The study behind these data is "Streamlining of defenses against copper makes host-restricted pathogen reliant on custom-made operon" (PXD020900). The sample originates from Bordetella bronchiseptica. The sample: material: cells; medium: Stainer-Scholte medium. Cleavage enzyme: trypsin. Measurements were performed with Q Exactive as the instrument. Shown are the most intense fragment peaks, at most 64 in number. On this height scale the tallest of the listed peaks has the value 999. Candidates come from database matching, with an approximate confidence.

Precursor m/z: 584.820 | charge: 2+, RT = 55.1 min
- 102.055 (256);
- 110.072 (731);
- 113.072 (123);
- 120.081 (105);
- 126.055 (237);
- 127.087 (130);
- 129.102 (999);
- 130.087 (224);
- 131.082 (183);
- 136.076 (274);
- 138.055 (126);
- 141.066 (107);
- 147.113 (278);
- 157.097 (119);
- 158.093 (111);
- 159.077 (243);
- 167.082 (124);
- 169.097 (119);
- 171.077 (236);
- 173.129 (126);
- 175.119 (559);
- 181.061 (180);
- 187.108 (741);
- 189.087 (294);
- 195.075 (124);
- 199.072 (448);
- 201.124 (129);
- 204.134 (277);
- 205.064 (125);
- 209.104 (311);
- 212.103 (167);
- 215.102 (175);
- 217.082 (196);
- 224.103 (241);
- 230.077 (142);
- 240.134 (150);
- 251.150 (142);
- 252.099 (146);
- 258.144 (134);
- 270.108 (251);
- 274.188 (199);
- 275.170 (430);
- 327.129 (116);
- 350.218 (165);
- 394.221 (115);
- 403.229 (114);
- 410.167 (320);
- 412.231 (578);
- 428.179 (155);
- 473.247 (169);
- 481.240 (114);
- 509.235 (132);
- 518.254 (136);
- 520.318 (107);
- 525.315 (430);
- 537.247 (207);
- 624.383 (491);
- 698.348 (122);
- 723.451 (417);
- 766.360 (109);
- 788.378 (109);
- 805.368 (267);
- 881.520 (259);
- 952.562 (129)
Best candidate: ESAGTVVLHAGK
Estimated confidence: secure, 99%
Alternative assignments: none
PTMs: none | Chemical formula: C50H85N15O17 | Cleavages seen: 9 of 11 | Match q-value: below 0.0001 | From protein: Acetyl-CoA carboxylase, biotin carboxylase subunit (L490_4780, A0ABR4RFS4) | Residues: 564-575 | Organism: Bordetella bronchiseptica | Precursor neutral mass: 1167.625 Da
Fragment matches: y1 147.113, y2 204.134, y3 275.170, y4 412.231, y5 525.315, y6 624.383, y7 723.451, y9 881.520, y10 952.562, b2 217.082, y1-H2O 129.102, y1-NH3 130.087, y2-NH3 187.108, y3-NH3 258.144, y4-H2O 394.221, b2-H2O 199.072, b3-H2O 270.108, b4-H2O 327.129, b5-H2O 428.179, a1 102.055, a2 189.087, internal SA-CO 131.082, internal SA-H2O 141.066, internal SA 159.077, internal TV-CO 173.129, internal TV 201.124, internal HA 209.104, internal LH 251.150, internal VLH 350.218, imm. H 110.072